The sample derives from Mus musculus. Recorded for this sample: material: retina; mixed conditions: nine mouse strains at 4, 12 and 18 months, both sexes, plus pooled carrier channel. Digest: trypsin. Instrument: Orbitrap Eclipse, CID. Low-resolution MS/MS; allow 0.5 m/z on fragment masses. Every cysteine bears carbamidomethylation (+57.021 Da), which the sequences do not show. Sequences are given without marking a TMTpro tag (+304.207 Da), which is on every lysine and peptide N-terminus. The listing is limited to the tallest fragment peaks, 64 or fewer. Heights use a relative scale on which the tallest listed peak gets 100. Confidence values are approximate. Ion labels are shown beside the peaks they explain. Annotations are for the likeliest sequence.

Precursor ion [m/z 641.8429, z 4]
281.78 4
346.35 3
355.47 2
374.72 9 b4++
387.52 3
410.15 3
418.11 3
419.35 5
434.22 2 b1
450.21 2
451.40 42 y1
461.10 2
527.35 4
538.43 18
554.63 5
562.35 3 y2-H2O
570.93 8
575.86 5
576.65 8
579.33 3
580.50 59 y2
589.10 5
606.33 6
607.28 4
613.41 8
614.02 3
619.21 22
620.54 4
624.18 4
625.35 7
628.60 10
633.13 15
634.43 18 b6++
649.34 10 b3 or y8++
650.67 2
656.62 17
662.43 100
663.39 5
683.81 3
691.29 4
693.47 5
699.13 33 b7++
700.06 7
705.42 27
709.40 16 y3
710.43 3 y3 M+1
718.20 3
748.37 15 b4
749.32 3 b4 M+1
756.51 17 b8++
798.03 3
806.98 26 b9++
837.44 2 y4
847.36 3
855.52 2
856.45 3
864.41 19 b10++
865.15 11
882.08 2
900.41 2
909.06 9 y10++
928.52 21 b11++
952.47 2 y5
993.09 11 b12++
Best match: ETNVSKEDTDQEEK - 0.99
Modified residues: only the fixed ones
Theoretical neutral mass: 2563.3435 Da
Cleavages seen: 10 of 13
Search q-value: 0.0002
Protein match: PC4 and SFRS1-interacting protein (Psip1, Q99JF8)
Position in protein: 114-127
Protein's organism: Mus musculus
Neutral mass: 2563.342 Da